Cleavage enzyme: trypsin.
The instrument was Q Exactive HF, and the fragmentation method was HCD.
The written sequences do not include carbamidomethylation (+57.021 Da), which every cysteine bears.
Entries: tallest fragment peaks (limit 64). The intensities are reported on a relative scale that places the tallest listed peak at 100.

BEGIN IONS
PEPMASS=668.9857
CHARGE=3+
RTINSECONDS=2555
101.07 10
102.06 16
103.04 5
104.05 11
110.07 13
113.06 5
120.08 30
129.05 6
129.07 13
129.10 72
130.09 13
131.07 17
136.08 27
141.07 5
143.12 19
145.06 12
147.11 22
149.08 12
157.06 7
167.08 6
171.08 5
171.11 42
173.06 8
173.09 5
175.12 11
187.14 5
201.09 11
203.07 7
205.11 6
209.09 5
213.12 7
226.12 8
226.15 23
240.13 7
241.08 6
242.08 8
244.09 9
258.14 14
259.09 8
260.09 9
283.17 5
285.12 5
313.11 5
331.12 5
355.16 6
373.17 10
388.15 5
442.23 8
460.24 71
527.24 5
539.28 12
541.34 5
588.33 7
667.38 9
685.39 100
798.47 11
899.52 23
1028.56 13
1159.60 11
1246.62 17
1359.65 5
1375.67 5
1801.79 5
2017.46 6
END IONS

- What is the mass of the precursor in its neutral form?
  From (m/z − 1.00728) × 3 we get 2003.935 Da.

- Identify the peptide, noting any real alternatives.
  LGSDGAEESMETLPKPSEK
ID confidence: 99%

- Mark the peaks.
  internal GA-CO	101.07
E immonium	102.06
M immonium	104.05
internal GA	129.07
y1-H2O	129.10
y1-NH3	130.09
a2	143.12
internal GS	145.06
y1	147.11
b2	171.11
internal DG	173.06
y3-H2O++	173.09
internal AE	201.09
internal SD	203.07
internal PK	226.15
b3-H2O	240.13
internal EE-H2O	241.08
internal GSD-H2O	242.08
internal DGA	244.09
b3	258.14
internal EE	259.09
internal GSD	260.09
internal SDGA	331.12
b4-H2O	355.16
b4	373.17
y4-H2O	442.23
y4	460.24
internal PKPSE	539.28
y5	588.33
y6-H2O	667.38
y6	685.39
y7	798.47
y8	899.52
y9	1028.56
y10	1159.60
y11	1246.62
y12	1375.67